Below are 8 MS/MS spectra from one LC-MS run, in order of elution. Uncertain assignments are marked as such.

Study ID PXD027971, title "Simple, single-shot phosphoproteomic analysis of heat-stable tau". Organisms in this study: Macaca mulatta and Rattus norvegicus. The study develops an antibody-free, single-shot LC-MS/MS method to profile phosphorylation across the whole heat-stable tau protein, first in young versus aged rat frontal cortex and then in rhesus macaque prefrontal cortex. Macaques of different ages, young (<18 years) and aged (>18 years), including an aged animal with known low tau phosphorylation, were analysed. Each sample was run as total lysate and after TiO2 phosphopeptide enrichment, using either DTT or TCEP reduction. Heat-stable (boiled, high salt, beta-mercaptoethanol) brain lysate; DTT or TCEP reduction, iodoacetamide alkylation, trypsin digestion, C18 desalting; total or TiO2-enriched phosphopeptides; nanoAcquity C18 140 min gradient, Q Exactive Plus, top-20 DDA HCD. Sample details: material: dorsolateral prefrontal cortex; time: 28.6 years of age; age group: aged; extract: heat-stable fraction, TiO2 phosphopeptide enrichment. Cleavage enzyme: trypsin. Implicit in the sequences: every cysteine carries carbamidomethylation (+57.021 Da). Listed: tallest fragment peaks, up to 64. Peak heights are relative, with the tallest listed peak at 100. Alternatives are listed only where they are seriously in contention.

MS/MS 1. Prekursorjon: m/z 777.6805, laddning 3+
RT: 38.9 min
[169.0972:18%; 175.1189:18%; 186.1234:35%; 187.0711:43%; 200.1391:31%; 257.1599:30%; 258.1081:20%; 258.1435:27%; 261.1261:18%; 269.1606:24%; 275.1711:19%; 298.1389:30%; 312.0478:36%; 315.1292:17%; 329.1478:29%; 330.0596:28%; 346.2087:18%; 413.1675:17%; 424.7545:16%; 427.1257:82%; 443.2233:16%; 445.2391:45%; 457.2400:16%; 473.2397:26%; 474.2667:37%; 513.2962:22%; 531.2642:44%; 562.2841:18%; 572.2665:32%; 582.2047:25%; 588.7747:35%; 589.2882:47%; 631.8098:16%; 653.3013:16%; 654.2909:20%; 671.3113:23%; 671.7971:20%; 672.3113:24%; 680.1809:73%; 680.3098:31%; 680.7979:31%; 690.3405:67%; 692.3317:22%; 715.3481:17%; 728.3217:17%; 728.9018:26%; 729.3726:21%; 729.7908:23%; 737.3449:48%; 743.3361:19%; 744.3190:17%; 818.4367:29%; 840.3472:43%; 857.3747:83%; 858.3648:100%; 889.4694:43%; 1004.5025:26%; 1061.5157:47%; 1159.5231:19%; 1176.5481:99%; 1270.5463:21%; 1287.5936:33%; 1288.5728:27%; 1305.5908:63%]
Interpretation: ADAGKDANNPAEDGDAKTDQAQK at M+1
P(correct): 40%
Close rivals: ADAGKDAN[+0.9840]NPAEDGDAKTDQAQK (30%); ADAGKDANN[+0.9840]PAEDGDAKTDQAQK (20%)
Fragment ions, taking the likeliest candidate: 275.1711 -> y2 | 346.2087 -> y3 | 474.2667 -> y4 | 589.2882 -> y5 | 690.3405 -> y6 | 818.4367 -> y7 | 889.4694 -> y8 | 445.2391 -> y8++ | 1004.5025 -> y9 | 1061.5157 -> y10 | 531.2642 -> y10++ | 1176.5481 -> y11 | 588.7747 -> y11++ | 1305.5908 -> y12 | 653.3013 -> y12++ | 737.3449 -> y14++ | 187.0711 -> b2 | 258.1081 -> b3 | 315.1292 -> b4 | 443.2233 -> b5 | 743.3361 -> b8 | 857.3747 -> b9 | 257.1599 -> y2-H2O | 258.1435 -> y2-NH3 | 457.2400 -> y4-NH3 | 572.2665 -> y5-NH3 | 1159.5231 -> y11-NH3 | 1288.5728 -> y12-NH3 | 680.3098 -> y13-NH3++ | 840.3472 -> b9-NH3 | 169.0972 -> int. PA | 186.1234 -> int. GK | 200.1391 -> int. AK | 298.1389 -> int. PAE | 413.1675 -> int. PAED

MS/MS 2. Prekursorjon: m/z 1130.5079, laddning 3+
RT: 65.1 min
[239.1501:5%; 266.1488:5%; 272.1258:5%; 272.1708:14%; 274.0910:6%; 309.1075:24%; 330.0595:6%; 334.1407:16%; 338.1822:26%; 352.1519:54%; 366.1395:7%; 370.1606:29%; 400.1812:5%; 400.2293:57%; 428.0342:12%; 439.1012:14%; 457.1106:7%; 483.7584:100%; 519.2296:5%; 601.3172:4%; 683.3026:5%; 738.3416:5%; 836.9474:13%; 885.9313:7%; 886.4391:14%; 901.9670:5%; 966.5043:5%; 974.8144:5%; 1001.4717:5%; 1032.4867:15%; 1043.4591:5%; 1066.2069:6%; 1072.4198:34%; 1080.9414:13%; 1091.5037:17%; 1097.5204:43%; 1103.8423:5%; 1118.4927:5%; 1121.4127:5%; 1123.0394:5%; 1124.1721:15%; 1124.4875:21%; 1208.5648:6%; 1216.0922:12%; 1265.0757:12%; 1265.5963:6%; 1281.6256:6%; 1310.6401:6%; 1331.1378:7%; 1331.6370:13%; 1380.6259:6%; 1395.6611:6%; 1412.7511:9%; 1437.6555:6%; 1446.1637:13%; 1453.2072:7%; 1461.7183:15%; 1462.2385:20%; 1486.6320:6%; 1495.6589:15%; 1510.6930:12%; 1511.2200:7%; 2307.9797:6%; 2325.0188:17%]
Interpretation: EAAQTETEGGGNSEQEPVVGERS[+79.9663]PPRTDQPR at M+1
P(correct): 90%
Fragment ions: 272.1708 -> y2 | 400.2293 -> y3 | 966.5043 -> y8 | 483.7584 -> y8++ | 738.3416 -> y12++ | 885.9313 -> y15++ | 1265.0757 -> y23++ | 272.1258 -> b3 | 400.1812 -> b4 | 836.9474 -> y15-H3PO4++ | 1216.0922 -> y23-H3PO4++ | 1331.1378 -> y25-H3PO4++ | 1395.6611 -> y26-H3PO4++ | 2325.0188 -> b23-H3PO4 | 1446.1637 -> b28-H3PO4++ | 1486.6320 -> b28-NH3++ | 1097.5204 -> p-H3PO4+++ | 1124.1721 -> p-H2O+++ | 1124.4875 -> p-NH3+++ | 886.4391 -> y15++ iso1 | 1331.6370 -> y25-H3PO4++ iso1

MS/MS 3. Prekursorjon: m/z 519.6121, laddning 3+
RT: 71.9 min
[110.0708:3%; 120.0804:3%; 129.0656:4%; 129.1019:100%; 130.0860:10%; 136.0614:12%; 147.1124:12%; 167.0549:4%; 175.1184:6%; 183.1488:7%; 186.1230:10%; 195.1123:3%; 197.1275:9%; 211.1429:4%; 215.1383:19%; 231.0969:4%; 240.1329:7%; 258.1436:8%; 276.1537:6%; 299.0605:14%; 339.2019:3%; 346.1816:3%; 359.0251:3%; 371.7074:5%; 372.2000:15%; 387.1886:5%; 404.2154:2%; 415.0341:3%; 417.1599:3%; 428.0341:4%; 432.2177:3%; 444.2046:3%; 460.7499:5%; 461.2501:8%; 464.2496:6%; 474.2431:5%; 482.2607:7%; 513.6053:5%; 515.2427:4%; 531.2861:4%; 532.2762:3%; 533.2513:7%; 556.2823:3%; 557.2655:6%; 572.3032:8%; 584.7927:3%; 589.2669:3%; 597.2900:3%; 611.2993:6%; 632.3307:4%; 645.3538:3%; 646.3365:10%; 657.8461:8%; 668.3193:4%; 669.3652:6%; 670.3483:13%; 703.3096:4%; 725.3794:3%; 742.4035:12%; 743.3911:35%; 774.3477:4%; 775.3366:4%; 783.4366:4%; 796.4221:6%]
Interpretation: EIKEEGKPLQ[+0.9840]QEK
P(correct): 85%
Close rivals: EIKEEGKPLQQ[+0.9840]EK (10%)
Fragment ions, taking the likeliest candidate: 147.1124 -> y1 | 276.1537 -> y2 | 404.2154 -> y3 | 533.2513 -> y4 | 646.3365 -> y5 | 743.3911 -> y6 | 372.2000 -> y6++ | 657.8461 -> y11++ | 129.1019 -> y1-H2O | 130.0860 -> y1-NH3 | 258.1436 -> y2-H2O | 387.1886 -> y3-NH3 | 515.2427 -> y4-H2O | 725.3794 -> y6-H2O | 584.7927 -> y10-H2O++ | 482.2607 -> b4-H2O | 611.2993 -> b5-H2O | 668.3193 -> b6-H2O | 796.4221 -> b7-H2O | 632.3307 -> b11-H2O++ | 215.1383 -> a2 | 513.6053 -> p-H2O+++ | 444.2046 -> int. KEEG | 597.2900 -> int. PLQ[+0.9840]QE

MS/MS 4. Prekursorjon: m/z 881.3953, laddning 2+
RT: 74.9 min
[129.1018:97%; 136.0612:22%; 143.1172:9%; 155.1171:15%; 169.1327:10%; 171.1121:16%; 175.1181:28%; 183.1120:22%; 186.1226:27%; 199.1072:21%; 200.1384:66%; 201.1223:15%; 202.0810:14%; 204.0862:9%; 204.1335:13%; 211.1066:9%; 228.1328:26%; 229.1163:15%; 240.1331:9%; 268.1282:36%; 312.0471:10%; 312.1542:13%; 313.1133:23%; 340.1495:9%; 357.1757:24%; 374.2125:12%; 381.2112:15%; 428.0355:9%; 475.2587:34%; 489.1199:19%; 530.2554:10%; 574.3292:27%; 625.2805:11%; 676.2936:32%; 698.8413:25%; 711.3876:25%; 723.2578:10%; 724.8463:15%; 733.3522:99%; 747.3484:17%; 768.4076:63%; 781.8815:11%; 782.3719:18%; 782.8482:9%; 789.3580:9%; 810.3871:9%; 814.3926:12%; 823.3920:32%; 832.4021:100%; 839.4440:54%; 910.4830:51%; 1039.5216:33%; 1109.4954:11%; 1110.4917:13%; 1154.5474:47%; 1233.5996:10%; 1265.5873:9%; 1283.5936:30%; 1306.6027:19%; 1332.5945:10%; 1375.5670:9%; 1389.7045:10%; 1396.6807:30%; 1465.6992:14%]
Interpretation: TPS[+79.9663]LEDEAAGHVTQAR
P(correct): 99%
Fragment ions: 175.1181 -> y1 | 374.2125 -> y3 | 475.2587 -> y4 | 574.3292 -> y5 | 711.3876 -> y6 | 768.4076 -> y7 | 839.4440 -> y8 | 910.4830 -> y9 | 1039.5216 -> y10 | 1154.5474 -> y11 | 1283.5936 -> y12 | 1396.6807 -> y13 | 698.8413 -> y13++ | 199.1072 -> b2 | 723.2578 -> b6 | 1265.5873 -> y12-H2O | 1465.6992 -> y14-H3PO4 | 733.3522 -> y14-H3PO4++ | 781.8815 -> y15-H3PO4++ | 268.1282 -> b3-H3PO4 | 381.2112 -> b4-H3PO4 | 625.2805 -> b6-H3PO4 | 171.1121 -> a2 | 832.4021 -> p-H3PO4++ | 183.1120 -> int. VT-H2O | 201.1223 -> int. VT

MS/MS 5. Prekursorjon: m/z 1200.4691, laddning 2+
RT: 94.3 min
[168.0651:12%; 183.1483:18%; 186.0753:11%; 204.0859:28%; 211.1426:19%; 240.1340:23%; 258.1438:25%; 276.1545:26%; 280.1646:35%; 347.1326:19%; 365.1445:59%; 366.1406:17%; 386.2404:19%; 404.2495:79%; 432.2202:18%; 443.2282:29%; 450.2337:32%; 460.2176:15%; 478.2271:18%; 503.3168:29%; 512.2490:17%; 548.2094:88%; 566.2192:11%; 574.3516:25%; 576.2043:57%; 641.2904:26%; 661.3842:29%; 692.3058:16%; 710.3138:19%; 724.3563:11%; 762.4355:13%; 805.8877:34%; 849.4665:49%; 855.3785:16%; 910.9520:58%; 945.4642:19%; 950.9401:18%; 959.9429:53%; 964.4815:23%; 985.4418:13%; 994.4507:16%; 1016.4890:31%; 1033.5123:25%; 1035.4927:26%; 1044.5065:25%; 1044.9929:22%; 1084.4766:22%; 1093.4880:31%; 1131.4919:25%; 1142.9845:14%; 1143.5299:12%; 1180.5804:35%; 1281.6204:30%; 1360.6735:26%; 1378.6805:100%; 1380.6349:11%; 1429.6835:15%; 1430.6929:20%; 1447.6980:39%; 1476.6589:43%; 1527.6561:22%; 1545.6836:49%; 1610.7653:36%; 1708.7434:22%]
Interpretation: ESS[+79.9663]PLYS[+79.9663]PTFS[+79.9663]DSTSAVKEK
P(correct): 70%
Close rivals: ES[+79.9663]SPLYS[+79.9663]PTFS[+79.9663]DSTSAVKEK (25%)
Fragment ions, taking the likeliest candidate: 276.1545 -> y2 | 404.2495 -> y3 | 503.3168 -> y4 | 574.3516 -> y5 | 661.3842 -> y6 | 762.4355 -> y7 | 849.4665 -> y8 | 1131.4919 -> y10 | 1476.6589 -> y13 | 258.1438 -> y2-H2O | 386.2404 -> y3-H2O | 1033.5123 -> y10-H3PO4 | 1180.5804 -> y11-H3PO4 | 1281.6204 -> y12-H3PO4 | 1378.6805 -> y13-H3PO4 | 1545.6836 -> y14-H3PO4 | 1708.7434 -> y15-H3PO4 | 959.9429 -> y17-H3PO4++ | 576.2043 -> b5-H2O | 183.1483 -> int. PL-CO | 211.1426 -> int. PL

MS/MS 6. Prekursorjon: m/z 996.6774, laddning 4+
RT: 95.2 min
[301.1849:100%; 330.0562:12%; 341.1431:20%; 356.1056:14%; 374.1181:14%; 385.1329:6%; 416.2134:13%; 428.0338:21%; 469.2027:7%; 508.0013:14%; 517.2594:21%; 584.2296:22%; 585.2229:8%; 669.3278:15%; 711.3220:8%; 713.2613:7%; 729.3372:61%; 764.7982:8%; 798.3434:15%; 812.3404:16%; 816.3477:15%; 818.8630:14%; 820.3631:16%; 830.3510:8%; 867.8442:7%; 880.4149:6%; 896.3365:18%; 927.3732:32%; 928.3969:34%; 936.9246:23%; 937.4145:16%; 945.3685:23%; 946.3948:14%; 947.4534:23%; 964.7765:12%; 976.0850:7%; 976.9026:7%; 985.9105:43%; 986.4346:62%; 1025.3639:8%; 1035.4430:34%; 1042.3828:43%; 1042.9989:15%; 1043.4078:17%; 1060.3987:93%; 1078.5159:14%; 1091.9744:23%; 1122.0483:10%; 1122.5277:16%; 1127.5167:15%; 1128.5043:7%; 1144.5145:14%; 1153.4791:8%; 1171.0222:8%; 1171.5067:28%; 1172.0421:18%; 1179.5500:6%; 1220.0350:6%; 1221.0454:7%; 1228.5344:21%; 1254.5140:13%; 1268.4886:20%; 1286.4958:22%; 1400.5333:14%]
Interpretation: EDEKGGDVDDPENQNS[+79.9663]ALVDTDASGGLTKESPDTN[+0.9840]GPK at M+1
P(correct): 90%
Fragment ions: 301.1849 -> y3 | 416.2134 -> y4 | 517.2594 -> y5 | 729.3372 -> y7 | 1171.0222 -> y23++ | 374.1181 -> b3 | 830.3510 -> b8 | 945.3685 -> b9 | 1060.3987 -> b10 | 1286.4958 -> b12 | 1400.5333 -> b13 | 764.7982 -> b14++ | 711.3220 -> y7-H2O | 928.3969 -> y9-NH3 | 936.9246 -> y19-H2O++ | 937.4145 -> y19-NH3++ | 1042.9989 -> y21-H2O++ | 1078.5159 -> y22-H2O++ | 356.1056 -> b3-H2O | 713.2613 -> b7-H2O | 812.3404 -> b8-H2O | 927.3732 -> b9-H2O | 1042.3828 -> b10-H2O | 1268.4886 -> b12-H2O | 341.1431 -> int. PEN | 469.2027 -> int. PENQ

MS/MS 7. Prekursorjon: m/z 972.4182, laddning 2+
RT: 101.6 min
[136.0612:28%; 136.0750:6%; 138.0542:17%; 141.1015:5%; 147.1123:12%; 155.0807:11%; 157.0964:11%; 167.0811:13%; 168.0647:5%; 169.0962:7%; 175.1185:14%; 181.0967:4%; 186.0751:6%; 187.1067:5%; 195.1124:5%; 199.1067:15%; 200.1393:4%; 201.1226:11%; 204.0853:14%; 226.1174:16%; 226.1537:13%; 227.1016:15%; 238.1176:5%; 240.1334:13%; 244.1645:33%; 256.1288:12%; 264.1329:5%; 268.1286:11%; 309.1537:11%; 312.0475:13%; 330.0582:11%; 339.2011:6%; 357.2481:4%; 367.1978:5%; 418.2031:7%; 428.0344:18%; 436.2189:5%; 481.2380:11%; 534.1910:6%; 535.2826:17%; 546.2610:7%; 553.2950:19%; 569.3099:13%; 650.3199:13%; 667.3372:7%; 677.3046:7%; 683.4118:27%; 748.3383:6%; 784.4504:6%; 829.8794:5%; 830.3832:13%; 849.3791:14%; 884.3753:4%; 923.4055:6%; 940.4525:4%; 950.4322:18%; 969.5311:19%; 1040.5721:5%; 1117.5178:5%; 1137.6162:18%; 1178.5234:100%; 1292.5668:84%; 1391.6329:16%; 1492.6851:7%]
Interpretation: SVS[+79.9663]PTVNPMTTAMQNER at M+1
P(correct): 98%
Fragment ions: 175.1185 -> y1 | 418.2031 -> y3 | 546.2610 -> y4 | 677.3046 -> y5 | 748.3383 -> y6 | 849.3791 -> y7 | 950.4322 -> y8 | 1178.5234 -> y10 | 1292.5668 -> y11 | 1391.6329 -> y12 | 1492.6851 -> y13 | 187.1067 -> b2 | 829.8794 -> y15-H3PO4++ | 169.0962 -> b2-H2O | 256.1288 -> b3-H3PO4 | 534.1910 -> b5-H2O | 553.2950 -> b6-H3PO4 | 667.3372 -> b7-H3PO4 | 830.3832 -> y15-H3PO4++ iso1

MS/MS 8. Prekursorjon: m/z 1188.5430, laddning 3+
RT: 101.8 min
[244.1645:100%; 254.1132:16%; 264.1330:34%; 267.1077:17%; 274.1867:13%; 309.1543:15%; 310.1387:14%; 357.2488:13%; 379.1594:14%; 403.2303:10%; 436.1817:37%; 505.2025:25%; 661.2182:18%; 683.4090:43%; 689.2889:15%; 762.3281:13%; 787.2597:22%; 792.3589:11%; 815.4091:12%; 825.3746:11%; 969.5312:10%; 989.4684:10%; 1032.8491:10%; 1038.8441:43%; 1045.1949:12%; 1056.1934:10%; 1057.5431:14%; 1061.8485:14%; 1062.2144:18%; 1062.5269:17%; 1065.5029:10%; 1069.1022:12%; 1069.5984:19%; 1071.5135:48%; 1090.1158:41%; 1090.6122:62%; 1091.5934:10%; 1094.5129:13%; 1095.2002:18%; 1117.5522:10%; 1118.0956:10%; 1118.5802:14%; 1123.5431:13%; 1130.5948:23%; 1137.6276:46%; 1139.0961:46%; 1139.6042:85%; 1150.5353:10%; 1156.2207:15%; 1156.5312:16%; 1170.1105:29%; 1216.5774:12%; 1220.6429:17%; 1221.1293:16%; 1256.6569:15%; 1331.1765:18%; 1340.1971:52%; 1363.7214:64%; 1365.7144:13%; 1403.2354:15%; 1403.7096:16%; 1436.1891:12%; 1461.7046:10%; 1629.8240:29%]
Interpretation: S[+79.9663]PSPPDGSPAAT[+79.9663]PEIRVN[+0.9840]HEPEPAGGATPGATLPK
P(correct): 70%
Close rivals: S[+79.9663]PSPPDGS[+79.9663]PAATPEIRVNHEPEPAGGATPGATLPK at M+1 (10%)
Fragment ions, taking the likeliest candidate: 244.1645 -> y2 | 357.2488 -> y3 | 683.4090 -> y7 | 969.5312 -> y11 | 1137.6276 -> y13 | 1363.7214 -> y15 | 1629.8240 -> y17 | 815.4091 -> y17++ | 1170.1105 -> y23++ | 1071.5135 -> y32+++ | 661.2182 -> b6 | 1331.1765 -> y27-H3PO4++ | 254.1132 -> b3-H3PO4 | 787.2597 -> b8-H2O | 310.1387 -> int. PPD